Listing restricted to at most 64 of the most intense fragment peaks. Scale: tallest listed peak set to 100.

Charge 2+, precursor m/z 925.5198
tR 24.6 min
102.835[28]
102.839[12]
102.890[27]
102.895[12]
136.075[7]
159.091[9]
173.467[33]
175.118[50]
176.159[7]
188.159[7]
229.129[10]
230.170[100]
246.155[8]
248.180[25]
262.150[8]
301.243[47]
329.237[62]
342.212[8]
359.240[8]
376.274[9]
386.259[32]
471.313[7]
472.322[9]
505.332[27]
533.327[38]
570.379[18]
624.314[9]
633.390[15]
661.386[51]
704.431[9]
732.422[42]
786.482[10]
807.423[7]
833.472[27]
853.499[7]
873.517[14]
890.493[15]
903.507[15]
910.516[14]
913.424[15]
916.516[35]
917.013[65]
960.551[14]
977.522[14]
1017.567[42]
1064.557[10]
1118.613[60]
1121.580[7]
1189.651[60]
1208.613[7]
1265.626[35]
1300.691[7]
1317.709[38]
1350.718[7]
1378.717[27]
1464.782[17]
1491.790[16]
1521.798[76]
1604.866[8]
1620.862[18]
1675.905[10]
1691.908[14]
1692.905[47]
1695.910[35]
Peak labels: y1+ +R (175.118) | y2+ +A (246.155) | y3+ +L (359.240) | y4+ +L (472.322) | y8+ (786.482) | y9+ +S (873.517) | y10+ +S (960.551) | y11+ +G (1017.567) | y12+ +T (1118.613) | y13+ +A (1189.651) | y14+ +Q (1317.709) | y15+ +F (1464.782) | y16+ +G (1521.798) | b1+ +[TMT6plex]-V (329.237) | b2+ +G (386.259) | b3+ +F (533.327) | b4+ +Q (661.386) | b5+ +A (732.422) | b6+ +T (833.472) | b7+ +G (890.493) | b8+ +S (977.522) | b9+ +S (1064.557) | b10+ +G (1121.580) | b11+ +S (1208.613) | b12+ +G (1265.626) | b13+ +I (1378.717) | b14+ +L (1491.790) | b15+ +L (1604.866) | b16+ +A (1675.905) | y2-NH3+ (229.129) | y3-NH3+ (342.212) | y14-NH3+ (1300.691) | a1+ (301.243) | a3+ (505.332) | a4+ (633.390) | a5+ (704.431) | a13+ (1350.718) | precursor-H2O++ (916.516) | precursor-NH3++ (917.013) | intact tag (230.170)
Sequence: [TMT6plex]-VGFQATGSSGSGILLAR
Confidence: very high, 99%
Mods: a TMT 6/10/11-plex tag on the N-terminus
Formula: C78[13C]4H137N22[15N]O25
Monoisotopic mass: 1849.0261 Da
Mass error: -0.5 ppm
Explained intensity: 74%
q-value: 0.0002
From protein: Ysc84 actin-binding domain-containing protein (CTHT_0020290, G0S3A4)
Residues: 210-226
Neutral mass: 1849.025 Da
Stretches of unproven order: none

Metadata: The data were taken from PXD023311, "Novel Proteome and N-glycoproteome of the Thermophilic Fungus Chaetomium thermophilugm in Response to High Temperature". Sample: Thermochaetoides thermophila. Sample details: strain: CGMCC 3.17990; material: mycelium; medium: CCM medium; time: 3 days growth; temperature: 30, 50 and 55 °C mixed in one TMT set; fraction: 14. Digestion protease: trypsin. The mass spectrometer used was Q Exactive Plus, with HCD as the fragmentation method.